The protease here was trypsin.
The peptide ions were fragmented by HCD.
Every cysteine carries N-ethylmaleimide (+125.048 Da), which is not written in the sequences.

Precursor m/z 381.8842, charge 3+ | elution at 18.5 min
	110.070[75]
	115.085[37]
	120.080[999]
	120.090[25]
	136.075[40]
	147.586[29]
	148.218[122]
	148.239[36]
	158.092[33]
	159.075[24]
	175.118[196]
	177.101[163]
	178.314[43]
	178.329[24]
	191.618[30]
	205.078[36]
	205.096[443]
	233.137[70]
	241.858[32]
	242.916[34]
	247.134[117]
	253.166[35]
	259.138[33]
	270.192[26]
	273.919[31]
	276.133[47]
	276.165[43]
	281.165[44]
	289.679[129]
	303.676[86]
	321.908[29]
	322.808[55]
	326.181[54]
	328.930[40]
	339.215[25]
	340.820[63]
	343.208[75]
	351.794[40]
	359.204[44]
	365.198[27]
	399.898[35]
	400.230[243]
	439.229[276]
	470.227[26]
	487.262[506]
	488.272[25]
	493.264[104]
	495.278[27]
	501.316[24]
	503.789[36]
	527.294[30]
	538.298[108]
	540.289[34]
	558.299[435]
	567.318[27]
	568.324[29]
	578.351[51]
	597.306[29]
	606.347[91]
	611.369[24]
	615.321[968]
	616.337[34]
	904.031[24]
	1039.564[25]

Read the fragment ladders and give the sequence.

The precursor, m/z 381.8842 with charge state 3+, has neutral mass 1142.631 Da.

y series, read from the C-terminus, starting from water plus a proton (19.018):
y1 175.118: +156.100 = R
y2 276.165: +101.047 = T
y3 439.229: +163.064 = Y
y4 538.298: +99.069 = V
Whole peptide (MH+) minus the last y ion: 605.34 = an unread stretch

b ladder, read from the N-terminal end, beginning with a proton (1.007):
b ion 365.198: +364.191 = an unread stretch
b ion 493.264: +128.066 = Q
b ion 606.347: +113.083 = L/I

That gives [364.191 Da]QLVYTR; these steps do not settle the rest. Read L as L or I.

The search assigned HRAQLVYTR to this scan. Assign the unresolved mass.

364.191 = HRA (calculated 364.197)
The peptide's calculated mass is 1142.631 Da.

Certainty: confident, 99%
Fragment ions:
immonium H	110.07
immonium Y	136.08
b2++	147.59
y1-NH3	158.09
y1	175.12
b4++	247.13
y2-NH3	259.14
y2	276.17
b5++	303.68
b3	365.20
y3	439.23
b4	493.26
y8-NH3++	495.28
y8++	503.79
y4	538.30
a5	578.35
b5	606.35
Probably co-isolated: FGASGPAR, 2+, precursor 381.70. Ions: b2 205.10, b3 276.13, y3 343.21, y4 400.23, y5 487.26, y6 558.30, y7 615.32